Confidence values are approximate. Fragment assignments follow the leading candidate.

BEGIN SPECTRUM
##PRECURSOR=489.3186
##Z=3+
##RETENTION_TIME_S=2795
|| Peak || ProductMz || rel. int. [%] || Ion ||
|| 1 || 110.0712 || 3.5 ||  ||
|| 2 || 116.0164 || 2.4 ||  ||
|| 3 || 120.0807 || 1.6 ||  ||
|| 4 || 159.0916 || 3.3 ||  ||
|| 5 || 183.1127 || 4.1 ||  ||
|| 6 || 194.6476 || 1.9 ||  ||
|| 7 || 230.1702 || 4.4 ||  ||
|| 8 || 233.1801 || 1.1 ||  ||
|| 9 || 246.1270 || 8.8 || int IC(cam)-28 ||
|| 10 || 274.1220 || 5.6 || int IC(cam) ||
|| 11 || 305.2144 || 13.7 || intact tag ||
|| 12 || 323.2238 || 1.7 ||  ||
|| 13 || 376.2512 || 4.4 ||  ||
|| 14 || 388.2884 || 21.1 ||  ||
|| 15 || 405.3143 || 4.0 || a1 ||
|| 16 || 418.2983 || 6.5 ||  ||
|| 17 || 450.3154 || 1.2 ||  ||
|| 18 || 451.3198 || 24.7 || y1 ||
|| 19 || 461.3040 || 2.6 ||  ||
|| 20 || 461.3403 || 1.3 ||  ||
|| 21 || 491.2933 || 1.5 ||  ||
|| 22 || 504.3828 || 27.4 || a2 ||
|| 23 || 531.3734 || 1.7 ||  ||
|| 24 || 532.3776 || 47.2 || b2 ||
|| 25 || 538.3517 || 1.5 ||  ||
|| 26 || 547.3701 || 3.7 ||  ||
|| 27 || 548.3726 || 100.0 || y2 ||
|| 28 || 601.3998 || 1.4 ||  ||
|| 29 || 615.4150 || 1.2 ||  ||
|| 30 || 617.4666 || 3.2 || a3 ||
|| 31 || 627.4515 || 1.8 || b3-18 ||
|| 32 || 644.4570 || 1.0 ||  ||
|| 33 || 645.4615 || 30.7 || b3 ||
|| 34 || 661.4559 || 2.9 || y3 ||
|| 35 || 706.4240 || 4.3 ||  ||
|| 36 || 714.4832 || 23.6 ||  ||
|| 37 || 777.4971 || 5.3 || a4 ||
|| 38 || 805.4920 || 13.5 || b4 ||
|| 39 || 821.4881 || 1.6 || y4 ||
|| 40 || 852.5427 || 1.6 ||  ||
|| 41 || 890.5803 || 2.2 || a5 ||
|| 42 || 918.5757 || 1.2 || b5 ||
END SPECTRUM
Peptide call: K(tmtpro)VIC(cam)IPK(tmtpro) [likely]
Observed mass: 1464.934 Da

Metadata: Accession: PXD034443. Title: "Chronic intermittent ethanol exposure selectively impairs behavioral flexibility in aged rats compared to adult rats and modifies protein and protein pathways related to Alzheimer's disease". Source organism: Rattus norvegicus. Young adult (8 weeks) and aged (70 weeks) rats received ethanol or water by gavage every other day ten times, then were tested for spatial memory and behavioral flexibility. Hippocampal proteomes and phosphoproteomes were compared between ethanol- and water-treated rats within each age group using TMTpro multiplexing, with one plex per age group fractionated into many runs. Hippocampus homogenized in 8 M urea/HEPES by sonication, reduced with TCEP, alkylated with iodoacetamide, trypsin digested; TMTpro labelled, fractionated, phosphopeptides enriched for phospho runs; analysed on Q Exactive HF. Sample details: material: hippocampus; time: young adult (8 weeks old at start); tmt mix: ethanol gavage and water gavage rats; fraction: 15. Peptides were produced with trypsin as the protease. Which instrument? Q Exactive HF.